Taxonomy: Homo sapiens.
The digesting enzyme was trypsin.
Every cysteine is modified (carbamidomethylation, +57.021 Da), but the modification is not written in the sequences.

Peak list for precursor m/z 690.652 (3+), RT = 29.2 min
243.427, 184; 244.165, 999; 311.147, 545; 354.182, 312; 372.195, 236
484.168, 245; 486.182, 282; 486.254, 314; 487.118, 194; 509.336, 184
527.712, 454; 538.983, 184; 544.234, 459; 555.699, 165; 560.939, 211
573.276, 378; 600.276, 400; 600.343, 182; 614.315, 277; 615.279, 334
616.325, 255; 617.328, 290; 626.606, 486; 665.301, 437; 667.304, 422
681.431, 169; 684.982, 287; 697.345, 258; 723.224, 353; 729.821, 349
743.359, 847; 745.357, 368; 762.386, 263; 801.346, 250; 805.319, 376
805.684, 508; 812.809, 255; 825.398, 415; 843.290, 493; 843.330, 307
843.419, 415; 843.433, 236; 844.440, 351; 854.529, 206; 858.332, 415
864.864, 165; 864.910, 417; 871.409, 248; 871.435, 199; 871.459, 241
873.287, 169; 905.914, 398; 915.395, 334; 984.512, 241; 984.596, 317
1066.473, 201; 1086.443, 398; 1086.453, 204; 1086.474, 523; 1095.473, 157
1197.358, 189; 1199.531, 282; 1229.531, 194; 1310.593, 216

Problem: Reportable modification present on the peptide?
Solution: Yes. To report: phosphorylation on Y9.

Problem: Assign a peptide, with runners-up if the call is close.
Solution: {"KNEELEQLY(+79.97)QDQEVPK": "confident"}

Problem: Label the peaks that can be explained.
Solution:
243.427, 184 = unknown; 244.165, 999 = y2; 311.147, 545 = unknown; 354.182, 312 = b3-H2O; 372.195, 236 = b3
484.168, 245 = unknown; 486.182, 282 = unknown; 486.254, 314 = unknown; 487.118, 194 = unknown; 509.336, 184 = unknown
527.712, 454 = unknown; 538.983, 184 = unknown; 544.234, 459 = unknown; 555.699, 165 = unknown; 560.939, 211 = unknown
573.276, 378 = unknown; 600.276, 400 = y9 2+; 600.343, 182 = y5; 614.315, 277 = b5; 615.279, 334 = unknown
616.325, 255 = unknown; 617.328, 290 = unknown; 626.606, 486 = unknown; 665.301, 437 = unknown; 667.304, 422 = unknown
681.431, 169 = unknown; 684.982, 287 = prec-NH3 3+; 697.345, 258 = y6-H2O; 723.224, 353 = unknown; 729.821, 349 = unknown
743.359, 847 = b6; 745.357, 368 = unknown; 762.386, 263 = unknown; 801.346, 250 = unknown; 805.319, 376 = unknown
805.684, 508 = unknown; 812.809, 255 = unknown; 825.398, 415 = y7-H2O; 843.290, 493 = unknown; 843.330, 307 = unknown
843.419, 415 = y7; 843.433, 236 = unknown; 844.440, 351 = unknown; 854.529, 206 = unknown; 858.332, 415 = unknown
864.864, 165 = unknown; 864.910, 417 = unknown; 871.409, 248 = b7; 871.435, 199 = unknown; 871.459, 241 = unknown
873.287, 169 = unknown; 905.914, 398 = unknown; 915.395, 334 = unknown; 984.512, 241 = b8; 984.596, 317 = unknown
1066.473, 201 = unknown; 1086.443, 398 = unknown; 1086.453, 204 = y8; 1086.474, 523 = unknown; 1095.473, 157 = unknown
1197.358, 189 = unknown; 1199.531, 282 = y9; 1229.531, 194 = unknown; 1310.593, 216 = unknown

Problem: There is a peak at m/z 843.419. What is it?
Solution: The peak at m/z 843.419 comes from y7, that is, the last 7 residues (QDQEVPK), charge 1+.